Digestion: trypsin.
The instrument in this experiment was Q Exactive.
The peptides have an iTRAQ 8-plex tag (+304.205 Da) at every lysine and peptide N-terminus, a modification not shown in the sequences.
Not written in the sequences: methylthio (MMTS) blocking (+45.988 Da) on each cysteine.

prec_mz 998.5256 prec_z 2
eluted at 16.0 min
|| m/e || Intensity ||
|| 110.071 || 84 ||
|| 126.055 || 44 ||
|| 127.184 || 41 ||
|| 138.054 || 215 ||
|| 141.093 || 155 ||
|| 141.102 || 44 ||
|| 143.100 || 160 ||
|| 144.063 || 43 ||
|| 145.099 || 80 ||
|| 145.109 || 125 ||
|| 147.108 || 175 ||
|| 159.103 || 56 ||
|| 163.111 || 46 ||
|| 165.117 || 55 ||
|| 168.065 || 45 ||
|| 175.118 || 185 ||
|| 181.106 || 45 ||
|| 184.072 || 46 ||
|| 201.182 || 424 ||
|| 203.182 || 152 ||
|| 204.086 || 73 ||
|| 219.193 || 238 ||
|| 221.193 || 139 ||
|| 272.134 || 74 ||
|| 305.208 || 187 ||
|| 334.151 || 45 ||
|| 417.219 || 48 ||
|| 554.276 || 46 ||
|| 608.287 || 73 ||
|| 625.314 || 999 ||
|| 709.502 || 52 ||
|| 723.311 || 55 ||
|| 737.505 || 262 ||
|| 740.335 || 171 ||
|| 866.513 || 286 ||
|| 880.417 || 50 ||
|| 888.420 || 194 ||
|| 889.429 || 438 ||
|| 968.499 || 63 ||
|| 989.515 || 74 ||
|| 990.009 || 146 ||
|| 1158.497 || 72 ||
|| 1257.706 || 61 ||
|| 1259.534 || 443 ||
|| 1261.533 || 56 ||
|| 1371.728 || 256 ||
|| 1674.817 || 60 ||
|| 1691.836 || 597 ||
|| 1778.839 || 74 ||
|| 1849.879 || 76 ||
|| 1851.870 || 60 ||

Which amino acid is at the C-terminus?
Arginine (R).

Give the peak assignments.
{"Imm-H": 110.071, "y1": 175.118, "y2-NH3": 272.134, "y3": 417.219, "y4": 554.276, "y5-NH3": 608.287, "y5": 625.314, "a1": 709.502, "y6-NH3": 723.311, "b1": 737.505, "y6": 740.335, "prec-H2O^2": 989.515, "prec-NH3^2": 990.009, "y10": 1158.497, "y11": 1259.534, "b7": 1371.728}

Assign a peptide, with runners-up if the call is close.
KTMSAEDAHQNR
Estimated confidence: 99%

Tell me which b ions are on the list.
b1 and b7.